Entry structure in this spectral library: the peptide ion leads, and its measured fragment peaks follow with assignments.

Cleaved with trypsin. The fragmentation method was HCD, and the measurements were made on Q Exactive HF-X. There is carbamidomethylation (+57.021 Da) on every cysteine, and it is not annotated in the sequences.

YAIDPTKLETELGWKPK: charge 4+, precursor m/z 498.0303
1200.686 ... 39 y10
1155.614 ... 17
1087.594 ... 26 y9
958.551 ... 33 y8
914.458 ... 36
857.500 ... 32 y7
821.457 ... 118 y14++
812.447 ... 19 y14-H2O++
799.428 ... 55
781.426 ... 18
776.419 ... 49
763.943 ... 216 y13++
755.534 ... 57
754.937 ... 34 y13-H2O++
741.385 ... 42
740.899 ... 70
728.457 ... 108 y6
724.415 ... 22
715.418 ... 43 y12++
702.475 ... 38
701.467 ... 25
691.370 ... 119
684.367 ... 19
682.366 ... 21
677.383 ... 22
672.397 ... 31
664.893 ... 34 y11++
652.374 ... 22
629.404 ... 20
626.843 ... 78
615.368 ... 288 y5
608.363 ... 30
600.844 ... 21 y10++
599.359 ... 28
598.852 ... 19
569.334 ... 23 PTKLE internal
558.353 ... 58 y4
555.326 ... 19
547.974 ... 25 y14+++
534.776 ... 31
534.281 ... 26
509.631 ... 132 y13+++
503.963 ... 25
503.628 ... 23
494.303 ... 28
493.805 ... 23
491.939 ... 20
476.277 ... 146
475.942 ... 27
475.610 ... 20
470.270 ... 44
463.225 ... 49 b4
456.326 ... 31
455.244 ... 27
440.295 ... 26 PTKL internal
425.269 ... 26
420.263 ... 25
400.220 ... 25
384.759 ... 24
372.267 ... 75 y3
372.210 ... 22 GWK internal
364.731 ... 69 y6++
348.196 ... 25 b3
327.208 ... 41 PTK internal
315.187 ... 24 WK internal
314.141 ... 19 DPT internal
308.189 ... 43 y5++
300.924 ... 28
300.160 ... 58 AID internal
284.201 ... 20
260.201 ... 27
244.169 ... 247 y2
244.110 ... 18 GW internal
243.138 ... 20 LE internal
235.111 ... 267 b2
231.102 ... 21 ET internal
230.153 ... 17 TK internal
229.121 ... 135 ID internal
226.158 ... 72 y2-H2O
216.941 ... 18
213.090 ... 27 DP internal
207.116 ... 441 a2
205.067 ... 26
201.126 ... 109 ID-CO internal
199.110 ... 32 PT internal
185.131 ... 154 AI internal
183.116 ... 61
171.115 ... 99 LG internal
159.094 ... 59 imm(W)
157.136 ... 382 AI-CO internal
147.115 ... 105 y1
147.046 ... 54
143.120 ... 87 LG-CO internal
136.078 ... 1000 imm(Y)
130.088 ... 47 y1-NH3
129.104 ... 359 y1-H2O
120.083 ... 29
119.051 ... 59
110.073 ... 57
102.057 ... 83 imm(E)
Conf.: secure

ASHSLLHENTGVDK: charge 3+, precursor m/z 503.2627
899.433 ... 50 y8
878.440 ... 261
860.432 ... 42
823.367 ... 161
817.289 ... 38
814.442 ... 150
796.426 ... 48
775.330 ... 73
765.355 ... 372
762.373 ... 166 y7
761.357 ... 37
759.372 ... 73
758.299 ... 118
732.325 ... 124
701.355 ... 169
676.330 ... 387
675.347 ... 79 y12++
662.322 ... 37
650.328 ... 113
633.326 ... 116 y6
619.307 ... 46
609.338 ... 53 b6
606.824 ... 184 y11++
603.314 ... 37
586.327 ... 47
579.289 ... 51
574.287 ... 47 b11++
565.277 ... 40 b11-H2O++
548.269 ... 83
519.283 ... 55 y5
506.767 ... 53 y9++
497.259 ... 76 p-H2O+++
495.259 ... 324
494.766 ... 56
486.245 ... 239 b9-H2O++
485.260 ... 129
482.208 ... 43 HENT internal
479.582 ... 122 y13+++
478.247 ... 58 b5-H2O
473.910 ... 68
473.579 ... 47
472.265 ... 114
471.773 ... 406
463.260 ... 92
459.675 ... 75
450.571 ... 262 y12+++
450.225 ... 134 y8++
447.243 ... 115
444.902 ... 67
444.569 ... 52
418.235 ... 51 y4
412.189 ... 91
398.220 ... 43
398.157 ... 37
380.187 ... 113
373.706 ... 63 b7++
371.148 ... 44
366.212 ... 36
359.705 ... 53
357.217 ... 45
338.185 ... 40 HSL internal
300.942 ... 71
296.141 ... 65 b3
278.128 ... 57 b3-H2O
262.143 ... 178 y2
261.128 ... 38
260.116 ... 55
244.168 ... 41
244.132 ... 37 y2-H2O
242.190 ... 59
232.078 ... 170
226.122 ... 65
225.163 ... 41
225.101 ... 102
216.973 ... 46
215.051 ... 95
204.083 ... 78
201.126 ... 84
197.168 ... 88
190.121 ... 40
185.131 ... 119
175.121 ... 68
173.131 ... 52
173.095 ... 102
159.079 ... 54 b2
157.136 ... 181
147.115 ... 350 y1
136.077 ... 61
136.063 ... 81
133.045 ... 48
131.083 ... 63 a2
130.088 ... 234 y1-NH3
129.104 ... 1000 y1-H2O
127.088 ... 44
120.083 ... 66
115.088 ... 52
110.073 ... 569 imm(H)
104.054 ... 39
101.109 ... 56 imm(K)
101.073 ... 43
Conf.: secure

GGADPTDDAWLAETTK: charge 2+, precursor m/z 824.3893
1519.840 ... 56
1347.661 ... 588 y12
1329.648 ... 57 y12-H2O
1319.748 ... 50
1305.669 ... 49
1260.595 ... 61
1250.614 ... 219 y11
1206.671 ... 147
1151.544 ... 49
1149.559 ... 305 y10
1122.545 ... 105
1114.038 ... 61
1093.586 ... 266
1075.543 ... 120
1058.025 ... 86
1049.510 ... 48
1034.528 ... 186 y9
1014.514 ... 71
964.545 ... 144
956.993 ... 64
919.502 ... 184 y8
900.448 ... 61
877.508 ... 64
848.462 ... 328 y7
847.458 ... 53
835.926 ... 52
815.948 ... 59
815.462 ... 48
808.410 ... 354
807.429 ... 104
800.333 ... 62
799.373 ... 58
790.398 ... 104
778.439 ... 178
731.851 ... 78 y13++
721.870 ... 49
707.403 ... 68
686.284 ... 87 PTDDAW internal
684.399 ... 60
679.362 ... 51
674.334 ... 1000 y12++
665.328 ... 84 y12-H2O++
662.383 ... 386 y6
658.300 ... 46
615.239 ... 58
614.250 ... 59 b7
566.281 ... 45 y10-H2O++
555.359 ... 129
549.295 ... 414 y5
527.361 ... 62
522.277 ... 92
500.206 ... 107 PTDDA internal
499.222 ... 92 b6
494.285 ... 95
478.258 ... 226 y4
442.272 ... 130
429.167 ... 203 DPTD internal
418.276 ... 61
409.191 ... 143
400.227 ... 133
398.174 ... 87 b5
381.199 ... 126
358.165 ... 44
349.213 ... 265 y3
340.154 ... 81
329.188 ... 91
318.152 ... 98
314.139 ... 152 DPT internal
301.118 ... 608 b4
296.129 ... 64 DPT-H2O internal
287.140 ... 104
260.201 ... 53
255.112 ... 70
248.164 ... 261 y2
244.095 ... 98 GAD internal
243.137 ... 69
230.080 ... 58
229.120 ... 114
217.085 ... 46 TD internal
215.142 ... 54
213.090 ... 49 DP internal
211.111 ... 147
201.126 ... 358
200.142 ... 53
199.110 ... 166 PT internal
187.074 ... 160 AD internal
186.090 ... 609 b3
185.095 ... 56 DP-CO internal
183.115 ... 239
175.121 ... 547
171.115 ... 143 PT-CO internal
158.095 ... 68 a3
147.115 ... 202 y1
141.068 ... 235
130.089 ... 73 y1-NH3
129.104 ... 295 y1-H2O
120.083 ... 55
116.073 ... 92
115.052 ... 136 b2
102.057 ... 115 imm(E)
Conf.: secure

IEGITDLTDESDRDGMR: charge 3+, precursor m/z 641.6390
1318.589 ... 34
1164.472 ... 22 y10-NH3
1148.480 ... 19
1063.429 ... 15 y9-NH3
1054.603 ... 552
1037.580 ... 14
983.565 ... 144
905.411 ... 227 y16++
896.405 ... 76 y16-H2O++
854.520 ... 551
840.890 ... 599 y15++
833.411 ... 14
832.396 ... 33
831.886 ... 28 y15-H2O++
819.365 ... 16
812.377 ... 53 y14++
757.469 ... 17
757.324 ... 19
755.835 ... 369 y13++
747.330 ... 19
705.312 ... 98 y12++
649.838 ... 19
647.797 ... 191 y11++
646.362 ... 26
644.383 ... 32
634.315 ... 34 y5
633.355 ... 14
616.308 ... 18 y5-H2O
591.852 ... 199
591.255 ... 57 y10++
583.338 ... 21
540.732 ... 16 y9++
535.236 ... 29
496.358 ... 49
483.215 ... 127 y8++
478.216 ... 17 y4
472.357 ... 18
468.361 ... 28
432.227 ... 17
428.257 ... 91
427.765 ... 18
418.692 ... 19 y7++
410.245 ... 20
401.295 ... 19
400.262 ... 25
397.286 ... 117
385.250 ... 66
383.272 ... 33
383.199 ... 15
369.291 ... 24
363.185 ... 170 y3
359.270 ... 39
357.181 ... 228
339.169 ... 23
329.188 ... 48
328.154 ... 16
317.663 ... 29 y5++
311.176 ... 18
303.183 ... 14
300.936 ... 23
300.159 ... 209 b3
299.212 ... 64
284.200 ... 134
281.201 ... 30
280.145 ... 14
272.163 ... 19 a3
268.133 ... 23
254.152 ... 20
246.185 ... 53
243.137 ... 267 b2
228.174 ... 213
228.138 ... 90
217.085 ... 19
215.142 ... 400 a2
211.148 ... 34
210.127 ... 21
209.107 ... 26
201.090 ... 17
200.143 ... 19
197.131 ... 21
187.147 ... 17
187.074 ... 19
185.168 ... 15
183.152 ... 54
182.132 ... 14
175.121 ... 125 y1
171.115 ... 33
158.095 ... 16 y1-NH3
157.136 ... 17
155.120 ... 17
147.115 ... 28
143.120 ... 61
136.077 ... 34
133.045 ... 27
129.104 ... 1000
120.083 ... 40
117.286 ... 15
117.175 ... 23
110.073 ... 15
102.057 ... 34 imm(E)
Conf.: secure

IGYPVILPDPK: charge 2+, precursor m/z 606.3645
1135.637 ... 14
1098.634 ... 54 y10
1041.607 ... 13 y9
1021.593 ... 13
987.519 ... 17
966.467 ... 34
908.513 ... 35
894.479 ... 27
878.547 ... 326 y8
877.496 ... 21
874.439 ... 21
853.446 ... 12
798.451 ... 28
781.490 ... 59 y7
781.367 ... 15
761.442 ... 31
755.393 ... 18
724.393 ... 14
689.863 ... 14
686.361 ... 17
682.423 ... 159 y6
643.393 ... 28 b6
635.385 ... 172 PVILPD internal
629.372 ... 18
586.367 ... 15
569.337 ... 100 y5
533.337 ... 15
530.304 ... 27 b5
521.310 ... 13 y9++
519.340 ... 14
502.313 ... 14 a5
491.253 ... 23
480.781 ... 20
473.285 ... 16 YPVI internal
456.252 ... 208 y4
439.777 ... 114 y8++
439.263 ... 16 ILPD internal
423.302 ... 129 PVIL internal
417.219 ... 14 GYPV internal
395.307 ... 45
391.240 ... 59
360.198 ... 17 YPV internal
358.141 ... 11
334.181 ... 49 b3
326.177 ... 25 LPD internal
318.186 ... 19
311.144 ... 26
310.217 ... 174 PVI internal
300.938 ... 15
294.185 ... 13
289.158 ... 25
283.148 ... 121
279.099 ... 14
261.126 ... 18 YP internal
251.125 ... 12
246.094 ... 15
245.133 ... 21
244.169 ... 677 y2
244.096 ... 23
243.137 ... 12
243.112 ... 15
233.131 ... 15 YP-CO internal
229.158 ... 60
227.179 ... 50 IL internal
226.158 ... 64 y2-H2O
223.112 ... 24
219.152 ... 24
219.116 ... 44
217.137 ... 34
216.101 ... 22
215.142 ... 16
213.162 ... 16 VI internal
213.090 ... 22 PD internal
211.147 ... 12 LP internal
203.120 ... 11
202.111 ... 13
201.126 ... 32
199.183 ... 67 IL-CO internal
197.131 ... 139 PV internal
191.120 ... 12
185.167 ... 16 VI-CO internal
183.152 ... 13 LP-CO internal
177.102 ... 25
175.121 ... 23
173.131 ... 29
171.115 ... 76 b2
169.136 ... 142 PV-CO internal
147.115 ... 59 y1
143.120 ... 26 a2
136.088 ... 15
136.078 ... 1000 imm(Y)
133.088 ... 63
130.088 ... 23 y1-NH3
129.104 ... 89 y1-H2O
120.083 ... 184
119.051 ... 27
110.073 ... 23
104.055 ... 29
103.041 ... 87
102.057 ... 20
Conf.: secure